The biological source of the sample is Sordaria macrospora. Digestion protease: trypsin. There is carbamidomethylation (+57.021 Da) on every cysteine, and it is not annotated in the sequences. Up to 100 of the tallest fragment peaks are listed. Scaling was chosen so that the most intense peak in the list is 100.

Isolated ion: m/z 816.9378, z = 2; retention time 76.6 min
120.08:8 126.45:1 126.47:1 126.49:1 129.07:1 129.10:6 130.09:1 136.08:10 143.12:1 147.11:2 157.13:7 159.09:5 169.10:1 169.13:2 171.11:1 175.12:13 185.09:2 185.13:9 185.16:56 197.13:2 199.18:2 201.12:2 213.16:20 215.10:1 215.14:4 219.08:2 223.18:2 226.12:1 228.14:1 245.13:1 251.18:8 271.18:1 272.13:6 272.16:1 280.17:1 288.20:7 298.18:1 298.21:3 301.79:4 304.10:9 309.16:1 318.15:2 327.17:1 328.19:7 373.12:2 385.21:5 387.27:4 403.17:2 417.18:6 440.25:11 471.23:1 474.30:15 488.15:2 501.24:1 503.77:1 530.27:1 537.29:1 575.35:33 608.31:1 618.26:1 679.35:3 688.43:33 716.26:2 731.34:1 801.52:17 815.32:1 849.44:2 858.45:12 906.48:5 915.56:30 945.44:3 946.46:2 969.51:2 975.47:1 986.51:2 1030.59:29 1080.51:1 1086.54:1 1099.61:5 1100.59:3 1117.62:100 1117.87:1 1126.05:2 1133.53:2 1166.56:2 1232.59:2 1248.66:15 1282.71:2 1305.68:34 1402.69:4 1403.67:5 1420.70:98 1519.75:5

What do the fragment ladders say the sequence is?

Precursor neutral mass is 1631.861 Da (m/z 816.9378, charge state 2+).

Series: y; read from: C-terminus; start: water plus a proton (19.018):
y1 175.12: +156.10 = R
y2 288.20: +113.08 = L/I
y3 387.27: +99.07 = V
y4 474.30: +87.03 = S
y5 575.35: +101.05 = T
y6 688.43: +113.08 = L/I
y7 801.52: +113.09 = L/I
y8 915.56: +114.04 = N
y9 1030.59: +115.03 = D
y10 1117.62: +87.03 = S
y11 1248.66: +131.04 = M
y12 1305.68: +57.02 = G
y13 1420.70: +115.02 = a gap consistent with D
Remaining mass between the last y ion and MH+: 212.17 = a mass that would fit L/I + V

b-ion series, N-terminus onward, starting at 1.007 (a proton):
b2 213.16: +212.15 = a mass that would fit L/I + V
b3 328.19: +115.03 = a gap consistent with D
b4 385.21: +57.02 = G
b(n) 945.44: +560.23 = residues left unassigned

The steps fix (212.15 Da)(115.03 Da)GMSDNLLTSVLR, where a mass stands for residues that they leave open. I and L are not distinguished.

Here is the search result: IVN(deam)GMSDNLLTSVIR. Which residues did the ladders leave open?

IV accounts for the 212.15 gap (calc. 212.152).
N(deam) accounts for the 115.03 gap (calc. 115.027).
Calculated mass 1631.855 Da; observed 1631.861 Da.

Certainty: 99%
Peak labels:
175.12	y1
185.16	a2
197.13	LT-H2O internal
213.16	b2
215.10	VN(deam) internal
215.14	LT internal
219.08	MS internal
228.14	NL internal
271.18	y2-NH3
272.13	VN(deam)G internal
288.20	y2
304.10	N(deam)GM internal
328.19	b3
385.21	b4
387.27	y3
403.17	VN(deam)GM internal
474.30	y4
575.35	y5
688.43	y6
801.52	y7
815.32	b8-NH3
915.56	y8
945.44	b9
1030.59	y9
1099.61	y10-H2O
1100.59	y10-NH3
1117.62	y10
1248.66	y11
1305.68	y12
1402.69	y13-H2O
1403.67	y13-NH3
1420.70	y13